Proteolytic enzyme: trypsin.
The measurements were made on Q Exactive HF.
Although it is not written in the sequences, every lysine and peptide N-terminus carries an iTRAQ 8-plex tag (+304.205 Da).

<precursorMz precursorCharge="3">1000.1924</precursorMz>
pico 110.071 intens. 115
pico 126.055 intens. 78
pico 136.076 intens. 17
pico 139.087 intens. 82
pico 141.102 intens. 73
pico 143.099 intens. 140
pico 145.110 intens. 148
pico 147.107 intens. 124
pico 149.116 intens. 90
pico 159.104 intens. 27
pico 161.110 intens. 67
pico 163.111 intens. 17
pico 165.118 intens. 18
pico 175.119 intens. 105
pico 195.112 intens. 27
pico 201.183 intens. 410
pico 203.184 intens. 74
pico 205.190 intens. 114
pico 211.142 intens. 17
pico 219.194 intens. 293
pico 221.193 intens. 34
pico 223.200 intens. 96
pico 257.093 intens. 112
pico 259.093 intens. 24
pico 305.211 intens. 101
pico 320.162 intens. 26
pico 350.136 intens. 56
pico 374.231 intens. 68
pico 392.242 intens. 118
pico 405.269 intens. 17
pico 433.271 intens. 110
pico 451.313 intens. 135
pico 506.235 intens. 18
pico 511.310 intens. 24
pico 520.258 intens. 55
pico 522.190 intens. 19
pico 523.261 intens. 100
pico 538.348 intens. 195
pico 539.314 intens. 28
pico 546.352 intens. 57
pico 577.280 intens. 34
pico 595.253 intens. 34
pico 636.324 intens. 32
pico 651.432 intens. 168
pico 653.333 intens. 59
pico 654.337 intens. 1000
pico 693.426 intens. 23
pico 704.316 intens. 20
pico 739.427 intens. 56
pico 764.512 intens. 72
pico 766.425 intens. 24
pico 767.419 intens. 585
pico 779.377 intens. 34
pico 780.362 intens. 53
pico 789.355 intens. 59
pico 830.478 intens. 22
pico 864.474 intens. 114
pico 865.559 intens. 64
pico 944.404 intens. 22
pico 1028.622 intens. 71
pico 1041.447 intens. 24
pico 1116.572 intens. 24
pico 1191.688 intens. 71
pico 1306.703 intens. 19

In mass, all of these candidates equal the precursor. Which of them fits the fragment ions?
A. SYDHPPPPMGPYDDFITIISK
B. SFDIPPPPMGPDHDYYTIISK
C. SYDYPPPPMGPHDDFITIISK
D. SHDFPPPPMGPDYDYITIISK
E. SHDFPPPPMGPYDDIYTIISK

Best fit: B
b and y ion matches: 6 for A, 14 for B, 6 for C, 6 for D and 7 for E.

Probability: 90%
Peak identities: y1 451.313 | y2 538.348 | y3 651.432 | y4 764.512 | y5 865.559 | y6 1028.622 | y7 1191.688 | y8 1306.703 | y17++ 1116.572 | b1 392.242 | b2 539.314 | b3 654.337 | b4 767.419 | b5 864.474 | b3-H2O 636.324 | a2 511.310 | a4 739.427 | int(PP) 195.112 | int(IP) 211.142 | int(PPPPM) 520.258 | int(PPPPMG) 577.280 | int(PPMGPD) 595.253 | immonium H 110.071 | immonium Y 136.076 | cleaved tag 305.211